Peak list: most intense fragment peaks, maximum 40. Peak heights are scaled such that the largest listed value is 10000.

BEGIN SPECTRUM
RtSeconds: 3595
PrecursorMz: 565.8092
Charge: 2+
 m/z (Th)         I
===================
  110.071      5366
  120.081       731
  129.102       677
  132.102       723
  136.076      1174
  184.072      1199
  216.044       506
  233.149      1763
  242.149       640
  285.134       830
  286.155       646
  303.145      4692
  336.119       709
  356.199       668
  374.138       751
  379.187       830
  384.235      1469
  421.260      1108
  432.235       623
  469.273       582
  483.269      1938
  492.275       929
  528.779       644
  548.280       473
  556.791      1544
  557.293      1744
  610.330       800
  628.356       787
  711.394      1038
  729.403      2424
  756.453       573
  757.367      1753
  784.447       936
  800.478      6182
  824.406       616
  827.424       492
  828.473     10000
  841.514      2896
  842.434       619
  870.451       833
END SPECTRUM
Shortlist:
1. RQFPVTVHF	99%
Chemical formula: C54H79N15O12
Monoisotopic mass: 1129.6033 Da
Precursor error: +0.5 ppm
Matched intensity: 59%
Neutral mass: 1129.604 Da
Stretches of unproven order: R1-F3, P4-V5
Labelled peaks: Imm-H at 110.071; Imm-F at 120.081; y2-H2O at 285.134; y2 at 303.145; b6-H2O(2+) at 356.199; b3 at 432.235; b8(2+) at 483.269; prec-NH3(2+) at 557.293; b5 at 628.356; b6-H2O at 711.394; b6 at 729.403; a7 at 800.478; b7 at 828.473
Probable co-eluting peptide: RLNPEM(ox)LQI, charge 2, m/z 565.31; its peaks: y1 at 132.102; b3 at 384.235; b5 at 610.330; b6 at 757.367; b7 at 870.451

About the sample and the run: Source organism: Homo sapiens. Sample conditions: extract: HLA-I bound peptides (immunoprecipitation). Digestion protocol: none (no protease). Setup: Orbitrap Fusion Lumos, HCD.